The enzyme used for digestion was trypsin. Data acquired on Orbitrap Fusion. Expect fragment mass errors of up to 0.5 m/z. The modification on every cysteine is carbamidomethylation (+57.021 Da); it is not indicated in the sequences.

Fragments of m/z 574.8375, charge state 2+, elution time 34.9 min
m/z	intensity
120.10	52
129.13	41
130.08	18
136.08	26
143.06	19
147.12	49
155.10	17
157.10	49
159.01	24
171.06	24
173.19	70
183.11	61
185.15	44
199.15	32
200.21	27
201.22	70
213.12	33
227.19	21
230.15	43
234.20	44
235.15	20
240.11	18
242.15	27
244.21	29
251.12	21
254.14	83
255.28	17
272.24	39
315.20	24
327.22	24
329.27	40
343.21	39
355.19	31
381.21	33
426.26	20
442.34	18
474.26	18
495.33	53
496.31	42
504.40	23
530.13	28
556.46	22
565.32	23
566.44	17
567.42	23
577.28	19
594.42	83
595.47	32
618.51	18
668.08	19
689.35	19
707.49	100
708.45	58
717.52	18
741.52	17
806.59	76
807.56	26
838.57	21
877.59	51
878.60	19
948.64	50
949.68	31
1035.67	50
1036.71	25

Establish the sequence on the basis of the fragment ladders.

Since the precursor at m/z 574.8375 has charge 2+, its neutral mass is 1147.660 Da.

y-ion ladder, read starting at the C-terminus, from H2O plus a proton (19.018):
y1 147.12: +128.10 = K/Q
y2 234.20: +87.08 = S
y3 381.21: +147.01 = F
y4 495.33: +114.12 = N
y5 594.42: +99.09 = V
y6 707.49: +113.07 = L/I
y7 806.59: +99.10 = V
y8 877.59: +71.00 = A
y9 948.64: +71.05 = A
y10 1035.67: +87.03 = S
Last y ion to whole peptide (MH+): 113.00 = L/I

The b series is read from the N-terminus and starts from a proton (1.007):
b2 201.22: +200.21 = possibly A + E, or L/I + S, or T + V
b3 272.24: +71.02 = A
b4 343.21: +70.97 = A
b5 442.34: +99.13 = V

For the matched peptide, LSAAVIVNFSK, the calculated mass is 1147.660 Da. Caveat: nothing in these steps tells L from I or K from Q.

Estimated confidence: 99%
Fragment annotation:
y1 147.12
y2 234.20
y3 381.21
y4 495.33
y5 594.42
y6 707.49
y7 806.59
y8 877.59
y9 948.64
y10 1035.67
b2 201.22
b3 272.24
b4 343.21
b5 442.34
y1-H2O 129.13
b2-H2O 183.11
b3-H2O 254.14
a2 173.19
a3 244.21
a4 315.20
immonium F 120.10
y5 M+1 595.47
y6 M+1 708.45
y7 M+1 807.56
y8 M+1 878.60
y9 M+1 949.68
y10 M+1 1036.71